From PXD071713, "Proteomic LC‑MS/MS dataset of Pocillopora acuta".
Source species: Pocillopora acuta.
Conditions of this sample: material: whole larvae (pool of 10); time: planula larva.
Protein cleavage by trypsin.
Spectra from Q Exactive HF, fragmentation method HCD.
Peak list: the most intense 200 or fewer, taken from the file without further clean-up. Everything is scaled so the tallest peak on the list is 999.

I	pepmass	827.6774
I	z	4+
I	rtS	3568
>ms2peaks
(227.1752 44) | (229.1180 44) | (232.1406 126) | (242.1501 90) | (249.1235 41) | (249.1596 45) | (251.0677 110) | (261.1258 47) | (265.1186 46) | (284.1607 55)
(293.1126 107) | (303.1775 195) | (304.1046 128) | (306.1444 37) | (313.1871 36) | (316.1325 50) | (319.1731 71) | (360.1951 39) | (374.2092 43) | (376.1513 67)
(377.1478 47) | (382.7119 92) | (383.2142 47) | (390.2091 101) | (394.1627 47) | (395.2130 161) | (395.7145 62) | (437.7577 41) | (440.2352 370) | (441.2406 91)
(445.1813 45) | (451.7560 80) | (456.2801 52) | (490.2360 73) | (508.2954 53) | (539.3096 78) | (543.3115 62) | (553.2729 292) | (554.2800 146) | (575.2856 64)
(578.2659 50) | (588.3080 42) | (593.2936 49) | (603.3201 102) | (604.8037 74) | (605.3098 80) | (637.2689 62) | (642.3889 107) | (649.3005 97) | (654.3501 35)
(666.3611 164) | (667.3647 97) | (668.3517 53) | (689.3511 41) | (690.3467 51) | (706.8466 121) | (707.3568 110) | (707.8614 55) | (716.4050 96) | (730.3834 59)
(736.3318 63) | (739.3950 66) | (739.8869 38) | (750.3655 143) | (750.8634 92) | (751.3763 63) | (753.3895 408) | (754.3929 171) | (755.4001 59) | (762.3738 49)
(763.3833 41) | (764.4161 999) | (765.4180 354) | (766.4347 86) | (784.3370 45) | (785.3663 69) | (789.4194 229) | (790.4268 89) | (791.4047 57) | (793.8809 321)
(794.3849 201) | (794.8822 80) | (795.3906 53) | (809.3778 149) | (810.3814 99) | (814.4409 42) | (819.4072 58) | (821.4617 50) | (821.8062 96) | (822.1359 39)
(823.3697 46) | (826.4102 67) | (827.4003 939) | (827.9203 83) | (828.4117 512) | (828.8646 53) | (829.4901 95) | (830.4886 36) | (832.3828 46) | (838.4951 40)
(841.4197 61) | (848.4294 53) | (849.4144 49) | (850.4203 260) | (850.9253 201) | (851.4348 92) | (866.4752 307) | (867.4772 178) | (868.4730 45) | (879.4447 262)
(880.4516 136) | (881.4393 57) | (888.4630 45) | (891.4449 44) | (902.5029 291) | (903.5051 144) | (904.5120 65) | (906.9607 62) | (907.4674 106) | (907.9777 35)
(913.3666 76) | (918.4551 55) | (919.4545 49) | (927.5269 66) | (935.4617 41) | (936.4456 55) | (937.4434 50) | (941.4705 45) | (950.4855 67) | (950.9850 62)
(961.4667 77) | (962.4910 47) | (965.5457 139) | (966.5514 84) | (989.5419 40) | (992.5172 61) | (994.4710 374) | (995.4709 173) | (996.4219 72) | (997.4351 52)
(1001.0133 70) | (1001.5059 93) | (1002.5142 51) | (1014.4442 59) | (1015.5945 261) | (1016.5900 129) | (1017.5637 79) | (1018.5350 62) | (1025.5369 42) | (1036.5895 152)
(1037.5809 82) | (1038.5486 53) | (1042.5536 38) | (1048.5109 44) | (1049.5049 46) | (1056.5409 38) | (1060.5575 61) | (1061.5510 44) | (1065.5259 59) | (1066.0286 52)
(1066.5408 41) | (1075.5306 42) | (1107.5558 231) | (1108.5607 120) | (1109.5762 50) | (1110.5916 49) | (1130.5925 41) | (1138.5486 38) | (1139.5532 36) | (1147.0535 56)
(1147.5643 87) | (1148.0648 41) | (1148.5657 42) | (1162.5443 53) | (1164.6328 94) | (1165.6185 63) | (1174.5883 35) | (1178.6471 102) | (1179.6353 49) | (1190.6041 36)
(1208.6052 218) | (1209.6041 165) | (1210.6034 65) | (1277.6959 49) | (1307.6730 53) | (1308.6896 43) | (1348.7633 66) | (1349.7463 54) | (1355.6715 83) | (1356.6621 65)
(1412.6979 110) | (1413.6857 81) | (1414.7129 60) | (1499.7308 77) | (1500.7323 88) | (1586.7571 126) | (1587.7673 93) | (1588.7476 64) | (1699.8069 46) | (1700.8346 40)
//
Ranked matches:
#1 SVKDLVM(+15.99)LLYETSLLSSGFTLDDPQVHAGR | high
Modified residues: oxidation on M7
Precursor error: -0.0 ppm
Explained intensity: 50%
Backbone bonds with an ion: 23 of 29
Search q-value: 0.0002
Neutral mass: 3306.680 Da
Fragment annotation:
227.1752 int. LL
229.1180 int. DL
232.1406 y2
249.1235 int. FT
261.1258 int. M(+15.99)L
265.1186 int. YE-CO
293.1126 int. YE
303.1775 y3
306.1444 int. GFT
313.1871 b6-NH3++
360.1951 int. LVM(+15.99)
374.2092 int. M(+15.99)LL
376.1513 int. YET-H2O
382.7119 y7++
383.2142 y7++ isotope
394.1627 int. YET
395.2130 b7++
395.7145 b7++ isotope
440.2352 y4
441.2406 y4 isotope
451.7560 b8++
456.2801 int. VKDL
508.2954 b9++
539.3096 y5
543.3115 b5
604.8037 y11++
605.3098 y11++ isotope
642.3889 b6
654.3501 b11++
706.8466 y13++
739.3950 b13-H2O++
739.8869 b13-NH3++
750.3655 y14++
750.8634 y14++ isotope
764.4161 y7
765.4180 y7 isotope
785.3663 y15-NH3++
789.4194 b7
790.4268 b7 isotope
793.8809 y15++
794.3849 y15++ isotope
794.8822 y15++ 2nd isotope
795.3906 y15++ 3rd isotope
841.4197 y16-H2O++
850.4203 y16++
850.9253 y16++ isotope
851.4348 y16++ 2nd isotope
879.4447 y8
880.4516 y8 isotope
902.5029 b8
903.5051 b8 isotope
904.5120 b8 2nd isotope
906.9607 y17++
907.4674 y17++ isotope
941.4705 y18-H2O++
950.4855 y18++
950.9850 y18++ isotope
994.4710 y9
995.4709 y9 isotope
1001.0133 y19++
1015.5945 b9
1016.5900 b9 isotope
1065.5259 y20++
1066.0286 y20++ isotope
1107.5558 y10
1108.5607 y10 isotope
1138.5486 y21-NH3++
1147.0535 y21++
1147.5643 y21++ isotope
1148.0648 y21++ 2nd isotope
1148.5657 y21++ 3rd isotope
1178.6471 b10
1190.6041 y11-H2O
1208.6052 y11
1209.6041 y11 isotope
1210.6034 y11 2nd isotope
1355.6715 y12
1412.6979 y13
1499.7308 y14
1500.7323 y14 isotope
1586.7571 y15
1587.7673 y15 isotope